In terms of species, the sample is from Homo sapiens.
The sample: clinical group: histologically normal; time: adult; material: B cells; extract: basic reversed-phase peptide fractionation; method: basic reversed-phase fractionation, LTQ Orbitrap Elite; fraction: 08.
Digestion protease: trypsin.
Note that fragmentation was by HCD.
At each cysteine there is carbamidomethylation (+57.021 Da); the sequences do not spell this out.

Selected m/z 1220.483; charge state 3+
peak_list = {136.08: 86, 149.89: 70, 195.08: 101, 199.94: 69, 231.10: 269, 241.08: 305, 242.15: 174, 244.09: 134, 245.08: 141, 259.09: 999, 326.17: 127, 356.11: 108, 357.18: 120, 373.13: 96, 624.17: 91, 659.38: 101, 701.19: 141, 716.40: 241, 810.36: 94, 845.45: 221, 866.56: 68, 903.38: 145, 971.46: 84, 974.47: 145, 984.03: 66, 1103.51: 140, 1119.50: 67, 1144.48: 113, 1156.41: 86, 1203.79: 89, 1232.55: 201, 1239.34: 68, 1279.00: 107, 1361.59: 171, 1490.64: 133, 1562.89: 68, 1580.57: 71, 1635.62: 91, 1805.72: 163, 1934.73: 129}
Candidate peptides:
#1 EEIQDEEDDDDYVEEGEEEEEEEEGGLRGEK as its M+1 isotope (prob. 90%)
PTMs: none
Theoretical neutral mass: 3657.4246 Da
Protein match: Acidic leucine-rich nuclear phosphoprotein 32 family member E (ANP32E, Q9BTT0)
Residues whose order the peaks leave open: I3-E15, G16-E17, G26-K31
Peak labels: 259.09 -> b2, 241.08 -> b2-H2O, 231.10 -> a2, 716.40 -> y7, 845.45 -> y8, 1232.55 -> y11, 1361.59 -> y12, 1805.72 -> y16, 903.38 -> y16(2+), 974.47 -> y9, 245.08 -> int(DE), 1103.51 -> y10, 1490.64 -> y13, 659.38 -> y6, 373.13 -> int(QDE), 810.36 -> y14(2+), 1635.62 -> y28-NH3(2+), 136.08 -> Imm-Y